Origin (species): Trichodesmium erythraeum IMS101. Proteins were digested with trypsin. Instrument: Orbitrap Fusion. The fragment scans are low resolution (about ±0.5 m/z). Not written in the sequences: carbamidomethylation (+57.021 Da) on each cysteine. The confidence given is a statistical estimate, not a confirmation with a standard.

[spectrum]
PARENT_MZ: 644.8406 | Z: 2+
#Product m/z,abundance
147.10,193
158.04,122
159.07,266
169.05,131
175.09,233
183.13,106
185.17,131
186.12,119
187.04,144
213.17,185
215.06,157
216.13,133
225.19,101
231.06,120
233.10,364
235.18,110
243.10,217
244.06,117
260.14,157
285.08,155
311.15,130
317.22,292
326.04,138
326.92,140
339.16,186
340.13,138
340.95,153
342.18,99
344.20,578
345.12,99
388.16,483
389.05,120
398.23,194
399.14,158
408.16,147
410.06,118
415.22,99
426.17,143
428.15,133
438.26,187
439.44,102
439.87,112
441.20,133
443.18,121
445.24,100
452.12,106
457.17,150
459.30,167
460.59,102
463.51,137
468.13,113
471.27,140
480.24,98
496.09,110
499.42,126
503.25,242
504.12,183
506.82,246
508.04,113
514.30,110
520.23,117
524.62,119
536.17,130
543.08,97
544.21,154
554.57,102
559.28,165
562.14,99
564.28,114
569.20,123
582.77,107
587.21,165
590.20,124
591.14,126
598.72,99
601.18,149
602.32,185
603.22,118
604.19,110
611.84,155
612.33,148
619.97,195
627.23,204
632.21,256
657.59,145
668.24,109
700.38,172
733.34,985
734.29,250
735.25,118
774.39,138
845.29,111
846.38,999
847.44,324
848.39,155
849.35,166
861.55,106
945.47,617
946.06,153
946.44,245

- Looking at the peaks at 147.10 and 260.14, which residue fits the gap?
  The gap amounts to 113.04; the matching residue is leucine or isoleucine (L/I) at residue mass 113.08.

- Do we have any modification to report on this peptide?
  Nope.

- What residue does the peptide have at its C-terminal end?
  It is lysine (K).

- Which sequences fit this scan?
  GDNGLSLKDELK [secure, 99%]

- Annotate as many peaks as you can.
  y1 = 147.10; y2 = 260.14; b4-18 = 326.04; b4-17 = 326.92; b4 = 344.20; b5 = 457.17; b6 = 544.21; y5 = 632.21; y8 = 945.47

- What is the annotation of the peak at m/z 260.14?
  Peak at m/z 260.14, assigned y2: the last 2 residues (LK), charge 1+.

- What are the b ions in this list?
  b4, b5 and b6.

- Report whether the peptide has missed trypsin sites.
  The peptide has 1, after K8.

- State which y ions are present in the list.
  y1, y2, y5 and y8.